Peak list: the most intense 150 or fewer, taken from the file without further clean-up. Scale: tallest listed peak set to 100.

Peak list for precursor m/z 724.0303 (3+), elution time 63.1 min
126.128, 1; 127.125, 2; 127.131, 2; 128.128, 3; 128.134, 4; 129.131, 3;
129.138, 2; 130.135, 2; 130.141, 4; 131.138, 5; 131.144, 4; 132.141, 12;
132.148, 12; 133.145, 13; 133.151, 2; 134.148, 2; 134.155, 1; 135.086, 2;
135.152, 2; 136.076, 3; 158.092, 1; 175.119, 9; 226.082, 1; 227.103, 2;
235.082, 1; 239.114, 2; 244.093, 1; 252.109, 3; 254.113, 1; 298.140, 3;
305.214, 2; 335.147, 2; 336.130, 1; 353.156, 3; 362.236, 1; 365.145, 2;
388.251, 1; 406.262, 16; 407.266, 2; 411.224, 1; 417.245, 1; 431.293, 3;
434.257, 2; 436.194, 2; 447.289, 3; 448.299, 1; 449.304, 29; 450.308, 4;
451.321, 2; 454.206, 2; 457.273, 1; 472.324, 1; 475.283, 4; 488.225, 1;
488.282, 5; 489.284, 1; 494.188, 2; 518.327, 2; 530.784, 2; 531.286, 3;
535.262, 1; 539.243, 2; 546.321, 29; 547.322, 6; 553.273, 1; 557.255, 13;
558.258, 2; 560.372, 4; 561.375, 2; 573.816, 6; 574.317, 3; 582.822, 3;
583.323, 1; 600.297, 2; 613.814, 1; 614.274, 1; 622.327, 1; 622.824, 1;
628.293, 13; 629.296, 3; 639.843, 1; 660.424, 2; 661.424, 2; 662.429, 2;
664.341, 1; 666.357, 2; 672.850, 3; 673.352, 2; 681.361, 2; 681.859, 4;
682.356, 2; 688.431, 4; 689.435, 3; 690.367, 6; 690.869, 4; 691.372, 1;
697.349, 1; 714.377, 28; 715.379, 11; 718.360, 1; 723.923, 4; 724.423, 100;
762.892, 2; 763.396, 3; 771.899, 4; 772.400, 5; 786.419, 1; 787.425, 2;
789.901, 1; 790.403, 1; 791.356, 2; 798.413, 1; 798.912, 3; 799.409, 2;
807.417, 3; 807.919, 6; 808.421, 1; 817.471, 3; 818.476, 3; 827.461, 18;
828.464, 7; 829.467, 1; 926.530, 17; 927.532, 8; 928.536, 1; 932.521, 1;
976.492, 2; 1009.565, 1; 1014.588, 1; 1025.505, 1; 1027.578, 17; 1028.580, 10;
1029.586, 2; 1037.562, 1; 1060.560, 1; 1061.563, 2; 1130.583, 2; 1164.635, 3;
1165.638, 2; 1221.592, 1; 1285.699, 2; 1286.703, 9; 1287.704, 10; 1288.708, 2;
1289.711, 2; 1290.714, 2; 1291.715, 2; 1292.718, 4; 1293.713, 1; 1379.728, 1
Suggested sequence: [+304.2071]-TC[+47.9847]AYTNHTVLPEALER
Match confidence: 90%
Modifications: a TMTpro tag on the N-terminus and trioxidation on C2; Formula: C86[13C]7H149N23[15N]2O32S; Precursor error: -0.3 ppm; Share of listed intensity explained: 54%; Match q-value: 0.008; Precursor neutral mass: 2169.069 Da
Assignments:
126.128 → reporter ion
127.125 → reporter ion
127.131 → reporter ion
128.128 → reporter ion
128.134 → reporter ion
129.131 → reporter ion
129.138 → reporter ion
130.135 → reporter ion
130.141 → reporter ion
131.138 → reporter ion
131.144 → reporter ion
132.141 → reporter ion
132.148 → reporter ion
133.145 → reporter ion
133.151 → reporter ion
134.148 → reporter ion
134.155 → reporter ion
135.152 → reporter ion
136.076 → Y immonium
158.092 → y1-NH3
175.119 → y1
227.103 → PE internal
239.114 → HT internal
252.109 → NH internal
298.140 → PEA internal
305.214 → intact tag
335.147 → TNH-H2O internal
353.156 → TNH internal
406.262 → b1
407.266 → b1 iso1
411.224 → LPEA internal
417.245 → y3
454.206 → TNHT internal
488.282 → y4
489.284 → y4 iso1
539.243 → b2-H2O
557.255 → b2
558.258 → b2 iso1
573.816 → y10-H2O^2
574.317 → y10-H2O^2 iso1
582.822 → y10^2
583.323 → y10^2 iso1
600.297 → a3
628.293 → b3
629.296 → b3 iso1
639.843 → y11^2
681.361 → y12-H2O^2
681.859 → y12-NH3^2
682.356 → y12-NH3^2 iso1
690.367 → y12^2
690.869 → y12^2 iso1
691.372 → y12^2 iso2
697.349 → y6-NH3
714.377 → y6
715.379 → y6 iso1
718.360 → precursor-NH3^3
762.892 → y13-H2O^2
763.396 → y13-H2O^2 iso1
771.899 → y13^2
772.400 → y13^2 iso1
791.356 → b4
798.413 → y14-H2O^2
798.912 → y14-NH3^2
799.409 → y14-NH3^2 iso1
807.417 → y14^2
807.919 → y14^2 iso1
808.421 → y14^2 iso2
827.461 → y7
828.464 → y7 iso1
829.467 → y7 iso2
926.530 → y8
927.532 → y8 iso1
928.536 → y8 iso2
1009.565 → y9-H2O
1027.578 → y9
1028.580 → y9 iso1
1029.586 → y9 iso2
1164.635 → y10
1165.638 → y10 iso1
1379.728 → y12

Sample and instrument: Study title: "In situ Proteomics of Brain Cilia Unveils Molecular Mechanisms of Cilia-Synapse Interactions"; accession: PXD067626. The sample material stems from Mus musculus. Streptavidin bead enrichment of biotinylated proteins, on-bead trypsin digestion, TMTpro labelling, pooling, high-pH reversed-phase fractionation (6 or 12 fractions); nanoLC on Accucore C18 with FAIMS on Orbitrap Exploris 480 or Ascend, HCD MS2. The sample: extract: streptavidin-enriched biotinylated proteins; fraction: fraction 3. Cleavage enzyme: trypsin. The peptide ions were fragmented by HCD.